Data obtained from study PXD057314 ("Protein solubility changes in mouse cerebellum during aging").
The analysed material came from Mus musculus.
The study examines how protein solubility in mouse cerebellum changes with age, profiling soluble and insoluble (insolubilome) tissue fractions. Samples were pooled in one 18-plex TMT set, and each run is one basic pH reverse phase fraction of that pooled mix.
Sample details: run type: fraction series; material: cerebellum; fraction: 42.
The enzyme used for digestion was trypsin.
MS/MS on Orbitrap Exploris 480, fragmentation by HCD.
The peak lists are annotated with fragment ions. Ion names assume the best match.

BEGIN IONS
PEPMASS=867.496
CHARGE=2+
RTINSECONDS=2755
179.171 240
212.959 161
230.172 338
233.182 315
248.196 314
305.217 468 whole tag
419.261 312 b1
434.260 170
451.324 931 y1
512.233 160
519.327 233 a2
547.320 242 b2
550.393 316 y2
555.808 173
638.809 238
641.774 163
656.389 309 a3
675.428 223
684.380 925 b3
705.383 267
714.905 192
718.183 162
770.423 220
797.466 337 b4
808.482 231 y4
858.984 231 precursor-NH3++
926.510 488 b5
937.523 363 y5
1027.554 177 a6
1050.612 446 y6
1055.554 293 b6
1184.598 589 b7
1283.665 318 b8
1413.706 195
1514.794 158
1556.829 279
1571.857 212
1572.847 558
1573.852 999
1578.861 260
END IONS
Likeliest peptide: [+304.2071]-NQHLEEEVK[+304.2071], probability 99%
Elemental formula: C63[13C]14H126N16[15N]4O24 | Calculated monoisotopic mass: 1732.9605 Da | Share of listed intensity explained: 55% | Cleavages seen: 8 of 8 | Protein match: Serine/threonine-protein kinase MRCK alpha (Cdc42bpa, Q3UU96) | Position in protein: 797-805 | Species: Mus musculus | Neutral mass: 1732.977 Da